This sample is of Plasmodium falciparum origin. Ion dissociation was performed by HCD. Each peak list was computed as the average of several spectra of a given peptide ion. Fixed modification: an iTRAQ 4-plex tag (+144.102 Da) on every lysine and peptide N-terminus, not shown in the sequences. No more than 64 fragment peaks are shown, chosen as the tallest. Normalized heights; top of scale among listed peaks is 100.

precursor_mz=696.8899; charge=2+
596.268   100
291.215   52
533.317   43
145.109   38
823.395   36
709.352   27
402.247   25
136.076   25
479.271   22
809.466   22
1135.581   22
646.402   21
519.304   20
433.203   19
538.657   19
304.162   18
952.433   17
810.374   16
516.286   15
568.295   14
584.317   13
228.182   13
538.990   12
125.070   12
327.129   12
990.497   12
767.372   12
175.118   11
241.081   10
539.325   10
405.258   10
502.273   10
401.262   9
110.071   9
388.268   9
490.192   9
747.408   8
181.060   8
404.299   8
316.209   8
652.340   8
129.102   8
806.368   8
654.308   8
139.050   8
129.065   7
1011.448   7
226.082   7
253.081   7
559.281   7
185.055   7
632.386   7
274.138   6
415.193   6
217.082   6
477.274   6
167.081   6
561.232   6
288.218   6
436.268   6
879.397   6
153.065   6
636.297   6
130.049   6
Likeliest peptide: IPNDYINQK, high
Modifications: only the fixed ones
Elemental formula: C57[13C]6H101N15[15N]2O18
Share of listed intensity explained: 34%
Bonds covered: 5 of 8
Assigned peaks: 291.215 [y1], 533.317 [y3], 145.109 [cleaved tag], 402.247 [y2-NH3], 136.076 [Imm-Y], 809.466 [y5], 1135.581 [y8], 646.402 [y4], 516.286 [y3-NH3], 568.295 [y8++], 584.317 [b4], 327.129 [internal PND], 401.262 [y2-H2O], 490.192 [internal PNDY]